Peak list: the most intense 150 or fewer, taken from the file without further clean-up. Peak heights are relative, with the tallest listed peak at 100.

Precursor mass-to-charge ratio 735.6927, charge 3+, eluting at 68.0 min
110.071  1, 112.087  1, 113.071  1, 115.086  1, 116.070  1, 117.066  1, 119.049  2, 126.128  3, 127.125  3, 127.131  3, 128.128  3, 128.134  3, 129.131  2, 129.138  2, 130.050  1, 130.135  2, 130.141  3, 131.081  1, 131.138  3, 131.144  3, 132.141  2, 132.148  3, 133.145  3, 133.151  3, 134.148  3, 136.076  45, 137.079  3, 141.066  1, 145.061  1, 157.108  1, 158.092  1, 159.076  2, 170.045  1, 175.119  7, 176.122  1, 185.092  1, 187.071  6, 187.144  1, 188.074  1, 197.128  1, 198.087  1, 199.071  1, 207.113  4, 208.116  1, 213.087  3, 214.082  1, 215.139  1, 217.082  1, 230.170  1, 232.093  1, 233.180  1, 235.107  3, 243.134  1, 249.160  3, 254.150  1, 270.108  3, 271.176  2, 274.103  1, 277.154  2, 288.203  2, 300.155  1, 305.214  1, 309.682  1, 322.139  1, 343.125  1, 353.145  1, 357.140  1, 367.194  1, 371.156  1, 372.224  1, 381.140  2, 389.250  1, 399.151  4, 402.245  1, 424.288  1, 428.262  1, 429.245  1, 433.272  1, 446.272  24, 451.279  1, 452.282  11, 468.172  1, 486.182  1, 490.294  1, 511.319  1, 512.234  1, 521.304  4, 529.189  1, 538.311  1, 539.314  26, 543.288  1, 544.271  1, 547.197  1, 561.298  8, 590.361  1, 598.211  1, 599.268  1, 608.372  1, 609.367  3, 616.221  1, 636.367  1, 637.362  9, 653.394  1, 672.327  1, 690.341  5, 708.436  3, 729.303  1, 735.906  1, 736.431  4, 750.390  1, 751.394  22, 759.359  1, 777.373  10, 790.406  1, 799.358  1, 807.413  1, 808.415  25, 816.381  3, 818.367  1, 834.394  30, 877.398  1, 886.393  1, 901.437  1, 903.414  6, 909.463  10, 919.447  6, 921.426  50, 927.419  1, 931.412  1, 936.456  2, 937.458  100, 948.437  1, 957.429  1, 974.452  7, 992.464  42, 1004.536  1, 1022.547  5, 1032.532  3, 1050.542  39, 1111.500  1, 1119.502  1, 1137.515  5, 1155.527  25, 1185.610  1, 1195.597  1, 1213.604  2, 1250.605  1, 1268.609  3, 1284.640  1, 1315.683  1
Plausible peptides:
1. (+304.21)-FSPDGELYASGSEDGTLR, probability 99%
Molecular formula: C89[13C]7H146N22[15N]2O35 | Calculated mass: 2204.0558 Da | Error: +0.2 ppm | Intensity explained: 92% | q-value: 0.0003
Peaks accounted for: 112.087 (R-17 immonium) | 117.066 (int SG-28) | 126.128 (reporter ion) | 127.125 (reporter ion) | 127.131 (reporter ion) | 128.128 (reporter ion) | 128.134 (reporter ion) | 129.131 (reporter ion) | 129.138 (reporter ion) | 130.135 (reporter ion) | 130.141 (reporter ion) | 131.081 (int AS-28) | 131.138 (reporter ion) | 131.144 (reporter ion) | 132.141 (reporter ion) | 132.148 (reporter ion) | 133.145 (reporter ion) | 133.151 (reporter ion) | 134.148 (reporter ion) | 136.076 (Y immonium) | 137.079 (Y immonium iso1) | 141.066 (int AS-18) | 145.061 (int SG) | 157.108 (y1-18) | 158.092 (y1-17) | 159.076 (int AS) | 175.119 (y1) | 176.122 (y1 iso1) | 185.092 (int SP) | 187.071 (int GE) | 187.144 (int TL-28) | 188.074 (int GE iso1) | 197.128 (int TL-18) | 199.071 (int SE-18) | 207.113 (int YA-28) | 208.116 (int YA-28 iso1) | 213.087 (int PD) | 214.082 (int SGS-18) | 215.139 (int TL) | 217.082 (int SE) | 232.093 (int SGS) | 235.107 (int YA) | 243.134 (int EL) | 249.160 (int LY-28) | 270.108 (int PDG) | 271.176 (y2-17) | 274.103 (int GSE) | 277.154 (int LY) | 288.203 (y2) | 300.155 (int GEL) | 305.214 (cleaved tag) | 322.139 (int YAS) | 357.140 (int SPDG) | 372.224 (y3-17) | 389.250 (y3) | 399.151 (int PDGE) | 424.288 (a1) | 428.262 (y4-18) | 429.245 (y4-17) | 446.272 (y4) | 452.282 (b1) | 511.319 (a2) | 512.234 (int PDGEL) | 521.304 (b2-18) | 539.314 (b2) | 543.288 (y5-18) | 544.271 (y5-17) | 561.298 (y5) | 608.372 (a3) | 636.367 (b3) | 672.327 (y6-18) | 690.341 (y6) | 751.394 (b4) | 759.359 (y7-18) | 777.373 (y7) | 790.406 (b5-18) | 808.415 (b5) | 816.381 (y8-18) | 834.394 (y8) | 877.398 (y17(2+)) | 903.414 (y9-18) | 909.463 (a6) | 919.447 (b6-18) | 921.426 (y9) | 937.458 (b6) | 974.452 (y10-18) | 992.464 (y10) | 1022.547 (a7) | 1032.532 (b7-18) | 1050.542 (b7) | 1137.515 (y11-18) | 1155.527 (y11) | 1185.610 (a8) | 1195.597 (b8-18) | 1213.604 (b8) | 1250.605 (y12-18) | 1268.609 (y12) | 1284.640 (b9)

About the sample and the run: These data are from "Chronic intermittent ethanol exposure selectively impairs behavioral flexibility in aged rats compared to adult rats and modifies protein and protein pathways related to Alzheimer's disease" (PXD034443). The sample analysed here came from Rattus norvegicus. Sample details: material: hippocampus; time: young adult (8 weeks old at start); tmt mix: ethanol gavage and water gavage rats; fraction: 15. The digest was prepared with trypsin. Tandem mass spectra were obtained on Q Exactive HF.